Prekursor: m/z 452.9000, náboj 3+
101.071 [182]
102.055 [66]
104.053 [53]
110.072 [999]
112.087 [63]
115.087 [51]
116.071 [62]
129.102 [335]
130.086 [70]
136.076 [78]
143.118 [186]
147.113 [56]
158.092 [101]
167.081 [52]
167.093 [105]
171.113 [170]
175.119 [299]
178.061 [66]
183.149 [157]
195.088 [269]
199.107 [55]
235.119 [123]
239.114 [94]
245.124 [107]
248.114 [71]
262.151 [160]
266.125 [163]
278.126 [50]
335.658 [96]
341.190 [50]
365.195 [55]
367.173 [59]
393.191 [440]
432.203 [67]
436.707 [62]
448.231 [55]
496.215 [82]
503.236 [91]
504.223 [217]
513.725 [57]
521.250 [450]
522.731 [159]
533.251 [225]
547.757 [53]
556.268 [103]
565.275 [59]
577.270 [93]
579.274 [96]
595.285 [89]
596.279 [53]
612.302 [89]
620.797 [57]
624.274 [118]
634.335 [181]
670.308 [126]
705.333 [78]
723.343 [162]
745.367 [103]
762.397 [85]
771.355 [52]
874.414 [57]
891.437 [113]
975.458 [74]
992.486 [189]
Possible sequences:
#1 VAGHTEQLQMSR (90%)
Chemical formula: C55H93N19O19S
Theoretical neutral mass: 1355.6616 Da
Explained intensity: 70%
Cleavages seen: 10 of 11
Residues the ladder does not order: V1-A2
Annotation: Imm-Q (101.07); Imm-E (102.06); Imm-M (104.05); Imm-H (110.07); Imm-R-NH3 (112.09); a2 (143.12); y1-NH3 (158.09); int. GH-CO (167.09); b2 (171.11); y1 (175.12); int. GH (195.09); int. HT (239.11); y2-NH3 (245.12); y2 (262.15); int. AGH (266.13); b4 (365.20); int. AGHT (367.17); y3 (393.19); b5-H2O (448.23); int. HTEQ (496.22); y4-H2O (503.24); y4-NH3 (504.22); y4 (521.25); y9-H2O²⁺ (556.27); y9²⁺ (565.28); b6-H2O (577.27); b6 (595.29); y11-NH3²⁺ (620.80); y5 (634.34); b7-H2O (705.33); b7 (723.34); y6-NH3 (745.37); y6 (762.40); y7-NH3 (874.41); y7 (891.44); y8-NH3 (975.46); y8 (992.49)

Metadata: Source organism: Homo sapiens. Conditions of this sample: material: colon mucosa biopsy (sigmoid); clinical group: ulcerative colitis (non-inflamed tissue); method: nanoLC C18, Q Exactive Plus, positive DDA, label-free. Fragmentation method: HCD.